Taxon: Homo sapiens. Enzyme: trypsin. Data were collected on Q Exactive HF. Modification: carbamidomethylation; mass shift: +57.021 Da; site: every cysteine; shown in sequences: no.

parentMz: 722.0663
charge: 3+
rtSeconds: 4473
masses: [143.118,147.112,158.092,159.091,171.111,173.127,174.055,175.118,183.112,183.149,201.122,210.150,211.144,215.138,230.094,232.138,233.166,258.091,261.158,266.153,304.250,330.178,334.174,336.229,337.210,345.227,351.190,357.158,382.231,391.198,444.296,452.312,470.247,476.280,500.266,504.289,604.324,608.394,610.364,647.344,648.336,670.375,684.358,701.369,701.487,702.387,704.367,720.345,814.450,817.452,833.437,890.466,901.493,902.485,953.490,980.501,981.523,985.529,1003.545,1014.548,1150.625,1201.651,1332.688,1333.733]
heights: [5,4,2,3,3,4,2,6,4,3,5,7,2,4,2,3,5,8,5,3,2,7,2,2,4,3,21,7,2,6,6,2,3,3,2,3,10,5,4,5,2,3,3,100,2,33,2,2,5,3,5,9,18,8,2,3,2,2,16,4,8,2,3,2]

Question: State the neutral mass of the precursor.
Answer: 2163.177 Da, which is the difference m/z − 1.00728 multiplied by 3.

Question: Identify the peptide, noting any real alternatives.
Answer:
  GLYGIKEELFLSIPCVLGR (0.99)

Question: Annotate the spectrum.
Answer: 175.118 [y1] | 232.138 [y2] | 345.227 [y3] | 444.296 [y4] | 604.324 [y5] | 701.369 [y6] | 351.190 [y6^2] | 814.450 [y7] | 901.493 [y8] | 702.387 [y12^2] | 171.111 [b2] | 334.174 [b3] | 391.198 [b4] | 504.289 [b5] | 890.466 [b8] | 1003.545 [b9] | 1150.625 [b10] | 158.092 [y1-17] | 684.358 [y6-17] | 985.529 [b9-18] | 143.118 [a2] | 173.127 [internal LS-28] | 183.112 [internal LS-18] | 183.149 [internal IP-28] | 201.122 [internal LS] | 211.144 [internal IP] | 230.094 [internal PC-28] | 233.166 [internal LF-28] | 258.091 [internal PC] | 261.158 [internal LF] | 357.158 [internal PCV]

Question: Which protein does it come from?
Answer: L-lactate dehydrogenase C chain (LDHC, P07864), residues 279 to 297.

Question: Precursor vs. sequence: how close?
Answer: Computed m/z 722.0660, giving +0.4 ppm error.